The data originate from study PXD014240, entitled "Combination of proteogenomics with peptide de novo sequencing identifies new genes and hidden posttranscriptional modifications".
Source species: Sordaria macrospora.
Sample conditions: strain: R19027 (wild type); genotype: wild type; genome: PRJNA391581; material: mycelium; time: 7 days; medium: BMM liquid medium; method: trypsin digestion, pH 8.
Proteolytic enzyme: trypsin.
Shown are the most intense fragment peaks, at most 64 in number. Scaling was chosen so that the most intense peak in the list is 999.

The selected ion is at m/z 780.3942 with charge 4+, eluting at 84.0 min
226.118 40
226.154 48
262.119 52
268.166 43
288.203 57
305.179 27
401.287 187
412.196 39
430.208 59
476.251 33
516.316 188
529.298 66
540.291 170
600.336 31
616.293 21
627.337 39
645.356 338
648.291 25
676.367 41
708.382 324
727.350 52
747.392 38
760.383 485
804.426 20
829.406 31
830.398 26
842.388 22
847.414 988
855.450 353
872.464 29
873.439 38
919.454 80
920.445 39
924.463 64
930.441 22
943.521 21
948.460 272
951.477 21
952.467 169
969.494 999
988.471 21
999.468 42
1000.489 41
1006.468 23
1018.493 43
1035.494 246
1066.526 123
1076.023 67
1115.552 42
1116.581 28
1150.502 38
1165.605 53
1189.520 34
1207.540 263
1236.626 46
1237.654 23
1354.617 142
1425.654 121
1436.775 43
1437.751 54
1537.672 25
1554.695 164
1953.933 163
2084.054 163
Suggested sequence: KPQWPAFNPVASLKEAFGDSTSDEDLLR
How sure: almost certain, 99%
Modifications: none
Formula: C140H212N36O45
Theoretical neutral mass: 3117.5407 Da
Precursor mass error: +2.2 ppm
Share of listed intensity explained: 85%
From protein: Phosphoribosylformylglycinamidine synthase (SMACR_03769, A0A8S8ZIR4)
Location: 636-663
Taxon: Sordaria macrospora
Precursor neutral mass: 3117.548 Da
Stretches of unproven order: K1-P2, Q3-W4, P5-A6, P9-V10, A11-L13, G18-D19, L27-R28
What each peak is:
m/z 226.118: internal PQ
m/z 226.154: b2
m/z 262.119: internal FN
m/z 268.166: internal PVA
m/z 288.203: y2
m/z 401.287: y3
m/z 412.196: internal PQW
m/z 430.208: internal PAFN
m/z 476.251: internal KEAF
m/z 516.316: y4
m/z 540.291: b4
m/z 645.356: y5
m/z 708.382: b6
m/z 727.350: internal PQWPAF
m/z 760.383: y6
m/z 829.406: y7-H2O
m/z 847.414: y7
m/z 855.450: b7
m/z 930.441: y8-H2O
m/z 948.460: y8
m/z 951.477: b8-H2O
m/z 952.467: b8-NH3
m/z 969.494: b8
m/z 1018.493: y19-NH3^2
m/z 1035.494: y9
m/z 1165.605: b10
m/z 1189.520: y11-H2O
m/z 1207.540: y11
m/z 1354.617: y12
m/z 1425.654: y13
m/z 1436.775: b13
m/z 1537.672: y14-NH3
m/z 1554.695: y14
m/z 1953.933: y18
m/z 2084.054: b19